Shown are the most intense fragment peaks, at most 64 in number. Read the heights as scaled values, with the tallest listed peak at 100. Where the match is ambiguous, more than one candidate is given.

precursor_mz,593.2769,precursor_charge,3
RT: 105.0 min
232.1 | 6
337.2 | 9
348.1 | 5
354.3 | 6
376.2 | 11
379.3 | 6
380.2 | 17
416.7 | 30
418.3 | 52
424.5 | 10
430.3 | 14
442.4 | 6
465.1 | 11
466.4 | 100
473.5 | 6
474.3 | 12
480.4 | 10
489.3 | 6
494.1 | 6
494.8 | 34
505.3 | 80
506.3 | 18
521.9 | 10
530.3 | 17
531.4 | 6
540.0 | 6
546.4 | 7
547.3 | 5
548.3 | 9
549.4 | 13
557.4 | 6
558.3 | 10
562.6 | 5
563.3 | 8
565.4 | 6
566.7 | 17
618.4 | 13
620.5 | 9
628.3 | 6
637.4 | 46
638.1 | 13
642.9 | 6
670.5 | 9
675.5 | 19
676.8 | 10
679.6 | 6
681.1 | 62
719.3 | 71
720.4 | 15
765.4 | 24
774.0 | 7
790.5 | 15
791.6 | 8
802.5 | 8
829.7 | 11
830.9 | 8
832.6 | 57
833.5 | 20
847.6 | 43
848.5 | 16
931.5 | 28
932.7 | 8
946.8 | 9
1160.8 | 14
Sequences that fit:
- C(cam)SD(cam)EAVLVGDGLSWGR (0.40)
- C(cam)SDE(cam)AVLVGDGLSWGR (0.25)
- (cam)-C(cam)SDEAVLVGDGLSWGR (0.25)
The doubt is over which residue is modified.
Organism: Gallus gallus
Measured neutral mass: 1776.809 Da
Peaks accounted for for the first candidate: 418.3 -> y3+; 424.5 -> y8++; 466.4 -> b8++; 494.8 -> b9++; 505.3 -> y4+; 506.3 -> y4+ 13C; 530.3 -> y10++; 549.4 -> b4+; 618.4 -> y5+; 637.4 -> b12++; 675.5 -> y6+; 681.1 -> b13++; 719.3 -> b6+; 720.4 -> b6+ 13C; 774.0 -> b14++; 790.5 -> y7+; 791.6 -> y7+ 13C; 802.5 -> b15++; 832.6 -> b7+; 833.5 -> b7+ 13C; 847.6 -> y8+; 848.5 -> y8+ 13C; 931.5 -> b8+; 932.7 -> b8+ 13C

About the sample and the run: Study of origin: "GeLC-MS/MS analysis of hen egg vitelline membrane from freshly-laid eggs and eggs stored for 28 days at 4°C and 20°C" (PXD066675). Biological source: Gallus gallus. Experimental condition: strain: Lohmann Tradition laying hens; material: egg vitelline membrane; time: 0 days (freshly laid); treatment: none (freshly laid). The peptides result from digestion with trypsin. The mass spectrometer used for acquisition was LTQ Orbitrap Velos. The fragment scans are low resolution (about ±0.5 m/z).